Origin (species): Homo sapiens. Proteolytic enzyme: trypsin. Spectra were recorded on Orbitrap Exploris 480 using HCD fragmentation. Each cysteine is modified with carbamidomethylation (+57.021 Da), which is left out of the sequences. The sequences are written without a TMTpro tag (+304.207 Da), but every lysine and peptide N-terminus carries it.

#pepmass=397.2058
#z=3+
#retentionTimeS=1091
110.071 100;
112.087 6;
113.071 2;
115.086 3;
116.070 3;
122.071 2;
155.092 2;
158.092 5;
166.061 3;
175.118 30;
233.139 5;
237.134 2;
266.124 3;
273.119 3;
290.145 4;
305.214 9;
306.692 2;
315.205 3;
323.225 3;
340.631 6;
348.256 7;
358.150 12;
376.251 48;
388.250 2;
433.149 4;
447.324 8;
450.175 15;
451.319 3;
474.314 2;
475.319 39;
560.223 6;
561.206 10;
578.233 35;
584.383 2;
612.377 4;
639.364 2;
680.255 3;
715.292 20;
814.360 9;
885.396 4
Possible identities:
1. AVHQCDR | 0.99
Mods: only the fixed ones | Chemical formula: C42[13C]7H81N15[15N]2O15S | Share of listed intensity explained: 89% | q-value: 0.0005 | From protein: Cytosolic Fe-S cluster assembly factor NUBP2 (NUBP2, Q9Y5Y2) | Protein positions: 68-74 | Precursor neutral mass: 1188.596 Da | Stretches of unproven order: none
Peak assignments:
110.07	imm(H)
112.09	imm(R-NH3)
158.09	y1-NH3
175.12	y1
237.13	int. VH
266.12	int. HQ
273.12	y2-NH3
290.15	y2
305.21	cleaved tag
306.69	b3++
348.26	a1
358.15	y5++
376.25	b1
433.15	y3-NH3
447.32	a2
450.18	y3
475.32	b2
560.22	y4-H2O
561.21	y4-NH3
578.23	y4
584.38	a3
612.38	b3
715.29	y5
814.36	y6